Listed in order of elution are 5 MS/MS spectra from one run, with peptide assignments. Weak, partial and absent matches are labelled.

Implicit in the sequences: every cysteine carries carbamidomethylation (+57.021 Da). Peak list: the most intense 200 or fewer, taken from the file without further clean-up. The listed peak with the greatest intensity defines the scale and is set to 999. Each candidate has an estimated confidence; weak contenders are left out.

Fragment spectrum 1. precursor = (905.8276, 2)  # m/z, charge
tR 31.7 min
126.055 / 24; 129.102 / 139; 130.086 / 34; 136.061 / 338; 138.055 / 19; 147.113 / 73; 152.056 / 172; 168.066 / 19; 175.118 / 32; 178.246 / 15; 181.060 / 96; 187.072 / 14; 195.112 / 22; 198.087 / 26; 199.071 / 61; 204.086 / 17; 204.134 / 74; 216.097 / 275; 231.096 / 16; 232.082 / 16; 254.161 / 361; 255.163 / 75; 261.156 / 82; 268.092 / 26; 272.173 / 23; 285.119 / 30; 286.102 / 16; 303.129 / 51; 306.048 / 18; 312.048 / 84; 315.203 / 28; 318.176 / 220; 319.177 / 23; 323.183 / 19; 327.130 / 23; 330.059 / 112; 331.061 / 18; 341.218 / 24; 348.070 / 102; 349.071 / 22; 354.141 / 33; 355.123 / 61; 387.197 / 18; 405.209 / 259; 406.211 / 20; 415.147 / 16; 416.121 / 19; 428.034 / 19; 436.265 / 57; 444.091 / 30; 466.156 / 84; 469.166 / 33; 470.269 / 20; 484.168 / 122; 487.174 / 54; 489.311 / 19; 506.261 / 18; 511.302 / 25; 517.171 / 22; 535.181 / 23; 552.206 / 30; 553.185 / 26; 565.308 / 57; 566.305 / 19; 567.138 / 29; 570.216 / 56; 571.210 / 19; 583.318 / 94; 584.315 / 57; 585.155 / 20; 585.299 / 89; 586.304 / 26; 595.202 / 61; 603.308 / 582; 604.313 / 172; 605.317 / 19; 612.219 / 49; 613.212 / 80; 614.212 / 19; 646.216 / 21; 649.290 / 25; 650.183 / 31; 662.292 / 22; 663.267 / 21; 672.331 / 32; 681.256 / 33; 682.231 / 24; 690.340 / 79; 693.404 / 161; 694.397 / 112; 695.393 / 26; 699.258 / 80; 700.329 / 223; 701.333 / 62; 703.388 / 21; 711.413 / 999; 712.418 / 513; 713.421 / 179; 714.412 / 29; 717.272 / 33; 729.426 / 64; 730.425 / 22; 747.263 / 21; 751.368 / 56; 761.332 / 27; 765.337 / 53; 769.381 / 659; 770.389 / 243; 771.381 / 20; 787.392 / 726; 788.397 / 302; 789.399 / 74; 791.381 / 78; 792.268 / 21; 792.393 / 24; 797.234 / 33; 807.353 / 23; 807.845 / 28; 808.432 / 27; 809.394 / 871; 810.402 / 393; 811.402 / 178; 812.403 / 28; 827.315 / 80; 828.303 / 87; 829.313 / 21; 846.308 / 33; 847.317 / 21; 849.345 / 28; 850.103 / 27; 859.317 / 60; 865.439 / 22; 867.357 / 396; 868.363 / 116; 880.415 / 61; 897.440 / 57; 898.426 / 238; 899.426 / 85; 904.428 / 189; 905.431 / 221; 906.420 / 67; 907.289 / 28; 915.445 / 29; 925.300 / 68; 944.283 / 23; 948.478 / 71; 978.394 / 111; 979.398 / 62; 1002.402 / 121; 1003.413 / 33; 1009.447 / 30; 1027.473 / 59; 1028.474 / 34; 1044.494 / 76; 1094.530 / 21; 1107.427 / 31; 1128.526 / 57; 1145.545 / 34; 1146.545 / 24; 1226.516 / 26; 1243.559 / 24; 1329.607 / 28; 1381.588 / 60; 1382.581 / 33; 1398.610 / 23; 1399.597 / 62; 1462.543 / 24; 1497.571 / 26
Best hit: unknown
Precursor neutral mass: 1809.641 Da

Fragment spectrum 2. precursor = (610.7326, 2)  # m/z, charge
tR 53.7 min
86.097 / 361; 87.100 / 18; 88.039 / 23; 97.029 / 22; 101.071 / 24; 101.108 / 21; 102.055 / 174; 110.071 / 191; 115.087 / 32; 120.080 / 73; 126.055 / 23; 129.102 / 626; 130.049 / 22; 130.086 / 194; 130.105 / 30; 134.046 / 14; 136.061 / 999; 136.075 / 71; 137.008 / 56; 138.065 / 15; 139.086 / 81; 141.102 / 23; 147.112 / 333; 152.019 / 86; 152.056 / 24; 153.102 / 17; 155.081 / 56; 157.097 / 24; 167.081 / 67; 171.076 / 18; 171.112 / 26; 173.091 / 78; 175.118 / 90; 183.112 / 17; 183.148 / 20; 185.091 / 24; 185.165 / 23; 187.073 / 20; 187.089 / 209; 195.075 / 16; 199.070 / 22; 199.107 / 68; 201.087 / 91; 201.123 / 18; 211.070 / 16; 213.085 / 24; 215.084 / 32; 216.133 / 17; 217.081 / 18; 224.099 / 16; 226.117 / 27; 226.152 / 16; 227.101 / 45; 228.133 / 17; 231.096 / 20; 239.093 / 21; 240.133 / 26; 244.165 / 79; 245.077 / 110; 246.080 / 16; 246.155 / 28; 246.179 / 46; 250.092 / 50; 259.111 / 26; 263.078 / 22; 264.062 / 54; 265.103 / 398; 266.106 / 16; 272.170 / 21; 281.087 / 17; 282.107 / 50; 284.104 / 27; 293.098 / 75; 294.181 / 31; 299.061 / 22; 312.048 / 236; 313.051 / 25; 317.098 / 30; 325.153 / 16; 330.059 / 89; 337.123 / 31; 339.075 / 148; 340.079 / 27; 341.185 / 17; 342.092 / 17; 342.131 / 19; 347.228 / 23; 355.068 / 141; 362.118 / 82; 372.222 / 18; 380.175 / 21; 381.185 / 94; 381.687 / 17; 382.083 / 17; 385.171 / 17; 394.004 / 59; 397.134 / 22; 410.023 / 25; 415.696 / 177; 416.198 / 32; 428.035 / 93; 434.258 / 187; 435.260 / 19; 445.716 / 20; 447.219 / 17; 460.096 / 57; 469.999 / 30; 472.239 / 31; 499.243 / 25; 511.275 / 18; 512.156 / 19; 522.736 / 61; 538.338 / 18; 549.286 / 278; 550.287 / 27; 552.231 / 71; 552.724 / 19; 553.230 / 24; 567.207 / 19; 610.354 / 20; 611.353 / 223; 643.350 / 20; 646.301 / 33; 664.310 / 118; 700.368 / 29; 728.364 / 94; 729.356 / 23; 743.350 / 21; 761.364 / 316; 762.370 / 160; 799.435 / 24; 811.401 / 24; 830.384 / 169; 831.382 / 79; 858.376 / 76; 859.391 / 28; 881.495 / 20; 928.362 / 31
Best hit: unassigned
Precursor neutral mass: 1219.451 Da

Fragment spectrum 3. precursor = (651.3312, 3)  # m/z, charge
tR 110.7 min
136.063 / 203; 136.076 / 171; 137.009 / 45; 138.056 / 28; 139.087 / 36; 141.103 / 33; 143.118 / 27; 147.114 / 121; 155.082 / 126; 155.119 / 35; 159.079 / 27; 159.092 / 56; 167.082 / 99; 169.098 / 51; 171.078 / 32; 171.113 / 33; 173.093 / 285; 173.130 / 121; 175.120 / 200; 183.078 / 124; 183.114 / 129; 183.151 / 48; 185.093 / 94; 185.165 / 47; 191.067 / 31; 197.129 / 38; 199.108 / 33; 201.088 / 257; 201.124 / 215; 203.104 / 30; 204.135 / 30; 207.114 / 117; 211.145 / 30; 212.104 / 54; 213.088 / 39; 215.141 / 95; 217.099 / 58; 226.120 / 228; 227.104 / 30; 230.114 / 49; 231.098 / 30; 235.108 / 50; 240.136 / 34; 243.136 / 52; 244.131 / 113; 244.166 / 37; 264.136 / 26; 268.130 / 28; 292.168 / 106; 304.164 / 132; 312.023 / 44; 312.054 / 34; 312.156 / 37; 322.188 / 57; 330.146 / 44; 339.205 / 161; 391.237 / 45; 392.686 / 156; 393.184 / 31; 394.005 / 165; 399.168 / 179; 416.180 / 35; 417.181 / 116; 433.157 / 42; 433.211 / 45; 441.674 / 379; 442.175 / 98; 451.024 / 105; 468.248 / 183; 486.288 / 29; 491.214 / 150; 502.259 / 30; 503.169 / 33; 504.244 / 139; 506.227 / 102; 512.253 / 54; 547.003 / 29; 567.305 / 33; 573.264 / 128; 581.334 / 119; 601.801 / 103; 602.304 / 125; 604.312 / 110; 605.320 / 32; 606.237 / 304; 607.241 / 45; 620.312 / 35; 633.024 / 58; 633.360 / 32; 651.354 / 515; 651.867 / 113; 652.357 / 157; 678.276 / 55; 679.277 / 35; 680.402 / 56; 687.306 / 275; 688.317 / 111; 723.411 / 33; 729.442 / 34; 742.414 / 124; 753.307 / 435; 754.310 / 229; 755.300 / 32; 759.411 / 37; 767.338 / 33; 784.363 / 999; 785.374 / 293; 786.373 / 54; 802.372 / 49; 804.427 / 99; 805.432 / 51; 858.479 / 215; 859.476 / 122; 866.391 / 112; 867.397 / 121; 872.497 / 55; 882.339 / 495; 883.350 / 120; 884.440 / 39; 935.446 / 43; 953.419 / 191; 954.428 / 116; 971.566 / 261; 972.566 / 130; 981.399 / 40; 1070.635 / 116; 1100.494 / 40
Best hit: no peptide assigned
Precursor neutral mass: 1950.972 Da

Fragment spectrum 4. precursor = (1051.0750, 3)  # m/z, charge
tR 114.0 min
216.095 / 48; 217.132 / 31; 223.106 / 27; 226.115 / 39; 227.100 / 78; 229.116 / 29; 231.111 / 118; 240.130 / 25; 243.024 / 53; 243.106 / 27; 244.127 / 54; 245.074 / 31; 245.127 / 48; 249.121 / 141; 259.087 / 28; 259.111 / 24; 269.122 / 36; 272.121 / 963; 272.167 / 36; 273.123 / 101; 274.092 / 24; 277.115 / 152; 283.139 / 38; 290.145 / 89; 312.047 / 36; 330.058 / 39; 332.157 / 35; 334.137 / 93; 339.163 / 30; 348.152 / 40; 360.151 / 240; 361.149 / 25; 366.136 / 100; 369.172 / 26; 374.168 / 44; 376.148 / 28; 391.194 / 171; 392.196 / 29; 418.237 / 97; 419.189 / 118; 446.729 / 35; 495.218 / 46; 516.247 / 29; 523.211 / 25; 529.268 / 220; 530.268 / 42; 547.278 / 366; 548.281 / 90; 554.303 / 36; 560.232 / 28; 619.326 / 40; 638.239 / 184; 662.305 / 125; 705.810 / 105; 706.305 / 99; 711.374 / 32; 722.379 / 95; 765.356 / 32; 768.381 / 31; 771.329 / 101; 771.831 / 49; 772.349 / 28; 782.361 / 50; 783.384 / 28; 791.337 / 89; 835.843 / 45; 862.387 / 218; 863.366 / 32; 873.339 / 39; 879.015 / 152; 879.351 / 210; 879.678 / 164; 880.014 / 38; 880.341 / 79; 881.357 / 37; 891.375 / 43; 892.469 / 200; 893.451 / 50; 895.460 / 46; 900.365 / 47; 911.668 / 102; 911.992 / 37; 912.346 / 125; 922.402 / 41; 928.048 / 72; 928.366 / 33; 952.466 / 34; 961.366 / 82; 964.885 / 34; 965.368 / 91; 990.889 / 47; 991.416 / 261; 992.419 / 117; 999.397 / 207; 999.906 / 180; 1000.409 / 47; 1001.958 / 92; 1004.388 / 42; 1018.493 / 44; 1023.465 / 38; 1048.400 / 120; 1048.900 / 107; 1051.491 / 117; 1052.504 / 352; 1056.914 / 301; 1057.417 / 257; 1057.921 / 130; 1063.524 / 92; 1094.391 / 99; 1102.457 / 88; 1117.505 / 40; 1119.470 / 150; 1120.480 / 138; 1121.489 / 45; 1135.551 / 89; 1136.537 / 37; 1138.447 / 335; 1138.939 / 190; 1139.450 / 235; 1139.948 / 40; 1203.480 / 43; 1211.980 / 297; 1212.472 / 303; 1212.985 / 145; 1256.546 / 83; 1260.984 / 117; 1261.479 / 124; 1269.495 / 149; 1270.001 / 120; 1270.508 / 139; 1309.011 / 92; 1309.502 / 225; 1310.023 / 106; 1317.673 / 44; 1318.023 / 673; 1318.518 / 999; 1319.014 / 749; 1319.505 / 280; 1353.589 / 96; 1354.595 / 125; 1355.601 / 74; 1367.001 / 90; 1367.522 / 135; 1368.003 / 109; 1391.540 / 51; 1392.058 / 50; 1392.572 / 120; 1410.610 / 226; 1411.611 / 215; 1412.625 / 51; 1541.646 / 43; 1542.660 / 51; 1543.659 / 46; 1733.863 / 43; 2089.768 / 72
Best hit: unidentified
Precursor neutral mass: 3150.203 Da

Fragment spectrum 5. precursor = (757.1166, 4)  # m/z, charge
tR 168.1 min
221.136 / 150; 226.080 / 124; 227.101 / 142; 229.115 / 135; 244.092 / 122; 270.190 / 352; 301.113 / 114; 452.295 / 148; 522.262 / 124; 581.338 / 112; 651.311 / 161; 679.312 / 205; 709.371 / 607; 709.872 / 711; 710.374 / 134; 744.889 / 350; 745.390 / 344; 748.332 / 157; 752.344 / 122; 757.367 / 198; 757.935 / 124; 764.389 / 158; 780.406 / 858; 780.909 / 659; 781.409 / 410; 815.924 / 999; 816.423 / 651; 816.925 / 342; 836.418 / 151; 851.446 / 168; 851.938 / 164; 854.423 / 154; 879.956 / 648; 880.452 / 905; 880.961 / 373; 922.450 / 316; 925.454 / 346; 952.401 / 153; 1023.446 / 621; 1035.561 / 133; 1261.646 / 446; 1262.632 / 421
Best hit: no peptide assigned
Precursor neutral mass: 3024.437 Da

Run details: Species listed for the study: Macaca mulatta and Rattus norvegicus. The proteins were cleaved with trypsin. Acquisition was done on Q Exactive.